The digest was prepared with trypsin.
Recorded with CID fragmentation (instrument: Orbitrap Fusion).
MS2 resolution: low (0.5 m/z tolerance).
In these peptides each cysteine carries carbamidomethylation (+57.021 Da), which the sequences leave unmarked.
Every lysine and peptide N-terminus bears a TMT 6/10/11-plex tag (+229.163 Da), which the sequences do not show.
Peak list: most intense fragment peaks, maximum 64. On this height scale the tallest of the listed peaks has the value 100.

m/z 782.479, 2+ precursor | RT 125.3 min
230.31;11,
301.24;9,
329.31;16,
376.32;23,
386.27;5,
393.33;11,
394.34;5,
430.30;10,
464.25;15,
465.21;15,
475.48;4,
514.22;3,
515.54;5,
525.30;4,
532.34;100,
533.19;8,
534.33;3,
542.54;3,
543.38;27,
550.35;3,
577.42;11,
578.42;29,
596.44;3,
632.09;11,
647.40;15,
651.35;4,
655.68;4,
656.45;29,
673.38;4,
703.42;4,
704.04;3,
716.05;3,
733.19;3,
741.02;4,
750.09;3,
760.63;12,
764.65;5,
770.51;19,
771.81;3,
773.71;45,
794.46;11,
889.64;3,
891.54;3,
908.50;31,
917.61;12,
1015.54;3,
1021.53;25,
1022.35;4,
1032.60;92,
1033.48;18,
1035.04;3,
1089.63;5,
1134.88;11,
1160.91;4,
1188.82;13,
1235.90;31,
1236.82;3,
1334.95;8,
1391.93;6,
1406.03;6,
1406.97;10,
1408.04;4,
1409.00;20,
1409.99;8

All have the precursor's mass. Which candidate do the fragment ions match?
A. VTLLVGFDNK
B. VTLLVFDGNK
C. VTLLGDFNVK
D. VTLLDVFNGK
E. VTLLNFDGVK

E, peptide VTLLNFDGVK.

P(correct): 0.99
Peak annotations: 301.24 is a(1), 329.31 is b(1), 376.32 is y(1), 430.30 is b(2), 475.48 is y(2), 525.30 is b(3)-H2O, 532.34 is y(3), 533.19 is y(3)+i, 543.38 is b(3), 647.40 is y(4), 656.45 is b(4), 770.51 is b(5), 773.71 is p-H2O^2, 794.46 is y(5), 889.64 is a(6), 891.54 is y(6)-NH3, 908.50 is y(6), 917.61 is b(6), 1015.54 is b(7)-NH3, 1021.53 is y(7), 1022.35 is y(7)+i, 1032.60 is b(7), 1033.48 is b(7)+i, 1089.63 is b(8), 1134.88 is y(8), 1188.82 is b(9), 1235.90 is y(9), 1236.82 is y(9)+i